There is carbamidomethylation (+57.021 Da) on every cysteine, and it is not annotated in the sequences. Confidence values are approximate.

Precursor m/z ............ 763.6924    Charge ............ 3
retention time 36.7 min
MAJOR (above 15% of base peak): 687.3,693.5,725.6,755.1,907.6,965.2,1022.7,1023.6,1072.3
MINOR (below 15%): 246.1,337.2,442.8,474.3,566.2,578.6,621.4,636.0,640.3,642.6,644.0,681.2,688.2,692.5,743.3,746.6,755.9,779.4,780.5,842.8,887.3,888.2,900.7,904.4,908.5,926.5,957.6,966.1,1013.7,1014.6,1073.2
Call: DDERPRDWTVDEITAEDVK 90%
Modified residues: none
Molecular formula: C96H149N27O38
Explained intensity: 50%
Cleavages seen: 9 of 18
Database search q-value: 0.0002
Protein: Ubiquitin-like domain-containing protein (Tb03.48O8.680, Q582T9)
Position in protein: 171-189
Protein's organism: Trypanosoma brucei
Fragment assignments: y17^3 = 687.3 | b17^2 = 1022.7 | b11^2 = 693.5 | y18^3 = 725.6 | b18^2 = 1072.3 | b16^2 = 965.2 | y17-H2O^3 = 681.2 | y2 = 246.1 | y8 = 904.4 | b7^2 = 442.8 | b10^2 = 636.0 | b15^2 = 900.7

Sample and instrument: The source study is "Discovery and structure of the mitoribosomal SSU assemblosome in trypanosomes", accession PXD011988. This one is from Trypanosoma brucei brucei TREU927. Affinity-purified small subunit assembly intermediate of the Trypanosoma brucei mitochondrial ribosome was analysed by LC-MS/MS to inventory mitoribosomal proteins and maturation factors. The inventory supported a cryo-EM structure. No comparison groups are designed. Experimental condition: strain: TREU927; material: affinity-purified mitoribosomal small subunit assembly intermediate. Enzyme: trypsin. Data were collected on LTQ Orbitrap Elite. Expect fragment mass errors of up to 0.5 m/z.